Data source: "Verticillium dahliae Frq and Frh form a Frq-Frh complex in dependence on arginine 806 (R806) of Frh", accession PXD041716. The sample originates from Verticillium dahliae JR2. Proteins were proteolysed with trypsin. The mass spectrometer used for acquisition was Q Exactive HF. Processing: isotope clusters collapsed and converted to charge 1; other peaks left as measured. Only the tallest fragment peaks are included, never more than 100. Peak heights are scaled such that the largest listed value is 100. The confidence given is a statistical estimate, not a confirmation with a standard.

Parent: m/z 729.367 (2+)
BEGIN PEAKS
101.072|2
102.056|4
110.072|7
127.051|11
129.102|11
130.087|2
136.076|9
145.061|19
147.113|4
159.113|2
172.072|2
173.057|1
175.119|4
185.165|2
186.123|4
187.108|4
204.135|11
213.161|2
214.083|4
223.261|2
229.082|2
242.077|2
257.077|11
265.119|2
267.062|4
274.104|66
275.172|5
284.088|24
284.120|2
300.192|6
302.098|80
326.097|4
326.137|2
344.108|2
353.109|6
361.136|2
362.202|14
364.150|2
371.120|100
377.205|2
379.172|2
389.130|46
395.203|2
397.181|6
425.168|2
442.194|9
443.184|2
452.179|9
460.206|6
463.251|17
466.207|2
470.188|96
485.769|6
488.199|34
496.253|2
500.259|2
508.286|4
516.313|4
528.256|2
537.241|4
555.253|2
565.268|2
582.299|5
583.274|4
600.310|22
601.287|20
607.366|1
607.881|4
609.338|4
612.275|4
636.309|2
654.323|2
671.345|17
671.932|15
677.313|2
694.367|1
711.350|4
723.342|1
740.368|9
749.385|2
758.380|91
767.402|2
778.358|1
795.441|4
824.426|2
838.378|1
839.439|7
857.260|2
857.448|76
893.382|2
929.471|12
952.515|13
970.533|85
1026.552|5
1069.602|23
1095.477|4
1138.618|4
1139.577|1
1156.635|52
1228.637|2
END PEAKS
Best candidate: (+57.02)-DESVLVSAHTSAGK
Estimated probability: 85%
Alternative assignments: something unlisted (confidence 15%)
Calculated monoisotopic mass: 1456.7158 Da | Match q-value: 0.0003
Peak labels: 371.120: b3-H2O | 470.188: b4-H2O | 758.380: y8 | 970.533: y10 | 302.098: b2 | 857.448: y9 | 274.104: a2 | 1156.635: y12 | 389.130: b3 | 488.199: b4 | 284.088: b2-H2O | 1069.602: y11 | 600.310: y6 | 601.287: b5 | 145.061: a1 | 671.345: y7 | 463.251: y5 | 362.202: y4 | 952.515: y10-H2O | 129.102: y1-H2O | 204.135: y2 | 740.368: y8-H2O | 839.439: y9-H2O | 110.072: immonium H | 397.181: internal-SAHT | 485.769: y10 2+ | 460.206: a4 | 300.192: internal-SVL | 582.299: y6-H2O | 275.172: y3 | 147.113: y1 | 583.274: b5-H2O | 102.056: immonium E | 187.108: y2-NH3 | 186.123: y2-H2O | 1138.618: y12-H2O | 361.136: a3 | 130.087: y1-NH3 | 654.323: y7-NH3 | 185.165: internal-VL-CO | 395.203: internal-VSAH | 213.161: internal-VL | 173.057: b1